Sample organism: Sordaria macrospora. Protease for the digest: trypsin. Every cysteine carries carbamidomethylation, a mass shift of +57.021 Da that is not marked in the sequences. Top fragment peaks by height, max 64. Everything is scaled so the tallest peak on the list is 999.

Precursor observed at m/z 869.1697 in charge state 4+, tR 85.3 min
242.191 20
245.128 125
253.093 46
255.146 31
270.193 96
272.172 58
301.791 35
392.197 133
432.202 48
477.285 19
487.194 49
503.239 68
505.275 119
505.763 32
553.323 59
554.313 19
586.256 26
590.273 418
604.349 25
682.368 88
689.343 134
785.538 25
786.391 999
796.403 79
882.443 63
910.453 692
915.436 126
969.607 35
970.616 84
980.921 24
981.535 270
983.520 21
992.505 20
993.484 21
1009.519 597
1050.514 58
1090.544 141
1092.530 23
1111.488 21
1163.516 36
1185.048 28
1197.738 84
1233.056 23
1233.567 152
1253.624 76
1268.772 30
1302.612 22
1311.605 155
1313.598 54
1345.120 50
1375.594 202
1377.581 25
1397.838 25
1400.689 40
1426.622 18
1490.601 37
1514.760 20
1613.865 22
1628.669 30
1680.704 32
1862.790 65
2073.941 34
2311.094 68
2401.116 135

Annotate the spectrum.
y7	786.39
b7	910.45
b8	1009.52
y5	590.27
y12	1375.59
y12-CH4SO	1311.61
y21-CH4SO	2401.12
y6	689.34
int(PFF)	392.20
y8	915.44
int(PF)	245.13
b2	270.19
b5	682.37
b6	796.40
b10	1253.62
y4	503.24
b19	2311.09
b4	553.32
y2	272.17
int(SFHD)	487.19
y3	432.20
int(HD)	253.09
b11	1400.69
y13	1490.60
y10	1163.52
y18	2073.94
y2-NH3	255.15
int(PFFLV)	604.35
y17++	980.92
y21++	1233.06
b16-H2O++	983.52
b16++	992.51
y13-CH4SO	1426.62

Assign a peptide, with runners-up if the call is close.
RIPWENNVPFFLVSFHDPDTM[Oxidation]EPVSACPR 0.99

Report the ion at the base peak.
m/z 786.391 is assigned as y7, that is, the last 7 residues (PVSACPR), charge 1+.

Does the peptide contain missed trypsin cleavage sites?
Yes: after R1 (1 in all).